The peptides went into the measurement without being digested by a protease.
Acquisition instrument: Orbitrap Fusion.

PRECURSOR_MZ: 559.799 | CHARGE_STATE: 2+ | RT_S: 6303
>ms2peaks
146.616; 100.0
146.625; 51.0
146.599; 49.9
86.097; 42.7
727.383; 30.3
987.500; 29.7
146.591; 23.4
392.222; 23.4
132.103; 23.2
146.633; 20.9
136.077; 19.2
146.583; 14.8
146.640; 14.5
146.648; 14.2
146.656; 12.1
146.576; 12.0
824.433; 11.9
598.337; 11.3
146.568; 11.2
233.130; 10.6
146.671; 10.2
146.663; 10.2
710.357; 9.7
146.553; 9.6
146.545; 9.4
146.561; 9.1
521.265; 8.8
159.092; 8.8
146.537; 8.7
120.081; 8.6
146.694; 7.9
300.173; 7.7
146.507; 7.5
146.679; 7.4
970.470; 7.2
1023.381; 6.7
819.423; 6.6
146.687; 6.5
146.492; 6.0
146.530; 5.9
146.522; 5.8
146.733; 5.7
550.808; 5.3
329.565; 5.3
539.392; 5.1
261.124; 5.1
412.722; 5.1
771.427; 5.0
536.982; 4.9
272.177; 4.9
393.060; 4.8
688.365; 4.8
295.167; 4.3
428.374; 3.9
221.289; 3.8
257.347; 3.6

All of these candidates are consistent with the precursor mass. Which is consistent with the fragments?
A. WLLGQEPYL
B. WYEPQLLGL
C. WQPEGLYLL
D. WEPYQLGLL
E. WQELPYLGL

A, sequence WLLGQEPYL. A count of matched b and y ions gives 10 for A, 2 for B, 2 for C, 2 for D and 2 for E.

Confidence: 0.99
Assignments:
mz,ion
86.097,immonium L/I
132.103,y1+
136.077,immonium Y
159.092,immonium W
272.177,a2+
295.167,y2+
300.173,b2+
392.222,y3+
521.265,y4+
598.337,b5+
710.357,b6-NH3+
727.383,b6+
819.423,y7+
824.433,b7+
970.470,b8-NH3+
987.500,b8+